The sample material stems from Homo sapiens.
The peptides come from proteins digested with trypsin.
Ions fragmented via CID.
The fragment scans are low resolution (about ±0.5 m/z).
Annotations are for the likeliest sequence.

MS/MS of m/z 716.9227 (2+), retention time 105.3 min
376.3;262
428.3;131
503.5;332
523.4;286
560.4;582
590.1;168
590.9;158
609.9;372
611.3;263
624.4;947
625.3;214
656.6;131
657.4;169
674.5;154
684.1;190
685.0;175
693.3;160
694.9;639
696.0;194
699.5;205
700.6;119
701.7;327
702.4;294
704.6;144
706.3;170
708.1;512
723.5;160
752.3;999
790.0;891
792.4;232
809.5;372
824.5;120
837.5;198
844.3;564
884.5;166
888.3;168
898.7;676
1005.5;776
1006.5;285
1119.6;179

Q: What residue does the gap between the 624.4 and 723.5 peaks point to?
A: Peak-to-peak difference 99.1; matches valine (V), residue mass 99.1.

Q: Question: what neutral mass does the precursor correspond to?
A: The expression (m/z − 1.00728) × 2 evaluates to 1431.831 Da.

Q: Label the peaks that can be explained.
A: 376.3 y1, 523.4 y2, 624.4 y3, 723.5 y4, 837.5 y5, 1005.5 y7, 503.5 y7^2+, 1119.6 y8, 560.4 y8^2+, 609.9 y9^2+, 428.3 b4, 809.5 b8, 693.3 b7-17, 792.4 b8-17, 708.1 parent-18^2+, 625.3 y3 isotope, 1006.5 y7 isotope

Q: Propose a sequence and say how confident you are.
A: TLVNPANVTFK[TMT6plex] (99%)

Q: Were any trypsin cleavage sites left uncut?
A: Missed cleavages: none.

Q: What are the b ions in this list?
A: b4 and b8.